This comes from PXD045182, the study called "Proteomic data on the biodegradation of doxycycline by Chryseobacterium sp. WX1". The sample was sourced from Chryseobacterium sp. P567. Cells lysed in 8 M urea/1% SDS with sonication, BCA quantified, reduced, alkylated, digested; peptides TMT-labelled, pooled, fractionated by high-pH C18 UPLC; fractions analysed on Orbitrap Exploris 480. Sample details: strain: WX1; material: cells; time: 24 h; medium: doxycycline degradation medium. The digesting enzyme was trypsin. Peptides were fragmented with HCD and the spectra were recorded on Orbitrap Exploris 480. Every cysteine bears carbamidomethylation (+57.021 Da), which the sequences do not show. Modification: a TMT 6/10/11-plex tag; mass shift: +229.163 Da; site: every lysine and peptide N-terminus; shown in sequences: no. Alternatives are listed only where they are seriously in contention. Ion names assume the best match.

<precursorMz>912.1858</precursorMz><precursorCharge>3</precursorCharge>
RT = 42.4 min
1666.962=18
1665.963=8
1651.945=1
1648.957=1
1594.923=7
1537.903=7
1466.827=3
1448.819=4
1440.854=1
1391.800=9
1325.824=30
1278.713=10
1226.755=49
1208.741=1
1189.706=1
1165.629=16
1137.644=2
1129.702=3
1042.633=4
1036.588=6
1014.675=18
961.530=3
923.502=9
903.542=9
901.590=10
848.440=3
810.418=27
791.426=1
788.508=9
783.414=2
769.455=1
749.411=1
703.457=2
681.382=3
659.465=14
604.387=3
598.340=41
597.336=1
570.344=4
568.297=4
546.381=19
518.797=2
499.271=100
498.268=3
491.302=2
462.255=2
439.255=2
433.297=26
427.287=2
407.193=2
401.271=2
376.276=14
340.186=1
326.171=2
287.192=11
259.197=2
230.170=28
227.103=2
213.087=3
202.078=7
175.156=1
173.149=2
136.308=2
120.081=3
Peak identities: 120.081 F immonium, 230.170 cleaved tag, 259.197 a1, 287.192 b1, 376.276 y1, 491.302 y2, 604.387 y3, 703.457 y4, 791.426 b5, 848.440 b6, 961.530 b7, 1042.633 y7, 1189.706 y8
Candidates, best first:
#1 GNYNLGITEQIIFPEIVIDK: 0.90
Chemical formula: C121[13C]8H206N26[15N]2O36
Theoretical neutral mass: 2733.5359 Da
Backbone bonds with an ion: 10 of 19
Precursor neutral mass: 2733.536 Da
Residues whose order the peaks leave open: N2-L5, T8-I12, P14-I16